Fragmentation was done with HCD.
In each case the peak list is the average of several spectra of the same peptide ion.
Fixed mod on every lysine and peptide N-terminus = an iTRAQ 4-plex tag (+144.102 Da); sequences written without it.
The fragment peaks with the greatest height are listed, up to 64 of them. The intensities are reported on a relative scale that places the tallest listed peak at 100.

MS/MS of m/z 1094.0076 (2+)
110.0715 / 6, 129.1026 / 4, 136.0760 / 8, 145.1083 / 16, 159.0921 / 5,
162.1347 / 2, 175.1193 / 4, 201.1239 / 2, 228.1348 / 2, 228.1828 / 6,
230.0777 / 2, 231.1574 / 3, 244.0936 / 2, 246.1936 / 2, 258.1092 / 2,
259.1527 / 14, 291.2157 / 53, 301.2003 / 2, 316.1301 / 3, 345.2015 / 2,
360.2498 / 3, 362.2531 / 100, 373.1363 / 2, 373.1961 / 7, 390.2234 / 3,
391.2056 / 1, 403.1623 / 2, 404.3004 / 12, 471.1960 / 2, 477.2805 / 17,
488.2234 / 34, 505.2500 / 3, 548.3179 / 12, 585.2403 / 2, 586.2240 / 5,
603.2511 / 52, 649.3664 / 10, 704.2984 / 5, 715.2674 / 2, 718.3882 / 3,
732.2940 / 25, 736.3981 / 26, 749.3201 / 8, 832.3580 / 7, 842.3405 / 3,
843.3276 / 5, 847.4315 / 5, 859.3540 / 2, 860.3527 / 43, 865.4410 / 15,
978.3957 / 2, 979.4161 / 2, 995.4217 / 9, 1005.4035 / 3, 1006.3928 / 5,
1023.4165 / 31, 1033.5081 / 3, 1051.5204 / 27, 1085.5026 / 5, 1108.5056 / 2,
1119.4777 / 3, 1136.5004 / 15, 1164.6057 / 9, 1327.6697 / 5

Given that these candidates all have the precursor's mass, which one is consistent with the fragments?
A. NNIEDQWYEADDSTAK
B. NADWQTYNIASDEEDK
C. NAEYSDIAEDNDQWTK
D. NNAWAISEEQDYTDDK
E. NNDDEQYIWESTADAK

E, peptide NNDDEQYIWESTADAK. The matched b and y ions number 4 for A, 2 for B, 2 for C, 3 for D and 18 for E.

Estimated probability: 0.99
Marked peaks: y1 at 291.2157; y2 at 362.2531; y3 at 477.2805; y4 at 548.3179; y5 at 649.3664; y6 at 736.3981; y7 at 865.4410; y8 at 1051.5204; y9 at 1164.6057; y10 at 1327.6697; b1 at 259.1527; b2 at 373.1961; b3 at 488.2234; b4 at 603.2511; b5 at 732.2940; b6 at 860.3527; b7 at 1023.4165; b8 at 1136.5004; y6-H2O at 718.3882; y7-H2O at 847.4315; y8-H2O at 1033.5081; b3-NH3 at 471.1960; b4-H2O at 585.2403; b4-NH3 at 586.2240; b5-NH3 at 715.2674; b6-H2O at 842.3405; b6-NH3 at 843.3276; b7-H2O at 1005.4035; b7-NH3 at 1006.3928; b8-NH3 at 1119.4777; a1 at 231.1574; a2 at 345.2015; a5 at 704.2984; a6 at 832.3580; a7 at 995.4217; a8 at 1108.5056; precursor-NH3++ at 1085.5026; int(ND) at 230.0777; int(EQ) at 258.1092; int(WE) at 316.1301; int(DEQ) at 373.1363; int(WES) at 403.1623; imm Y at 136.0760; imm W at 159.0921; intact tag at 145.1083